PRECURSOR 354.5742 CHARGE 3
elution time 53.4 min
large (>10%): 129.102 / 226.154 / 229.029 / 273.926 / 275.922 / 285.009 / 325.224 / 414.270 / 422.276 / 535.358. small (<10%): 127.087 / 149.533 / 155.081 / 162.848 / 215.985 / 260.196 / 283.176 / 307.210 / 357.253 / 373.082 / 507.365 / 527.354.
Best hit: KPVPLIGPKL - confident
Modified residues: none | Calculated mass: 1060.7009 Da | Mass error: -0.1 ppm | Matched intensity: 40% | Bond coverage: 7 of 9 | Order not shown by the fragments: K1-P2, K9-L10
Labelled peaks:
226.154 b2
260.196 y2
283.176 GPK internal
307.210 b3-H2O
325.224 b3
357.253 y3
414.270 y4
422.276 b4
507.365 a5
527.354 y5
535.358 b5

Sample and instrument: The sample was taken from Homo sapiens. Sample details: material: frontal cortex; clinical group: Alzheimer's disease. Proteolysis was carried out with Lys-N. The instrument was Orbitrap Eclipse, and the fragmentation method was HCD.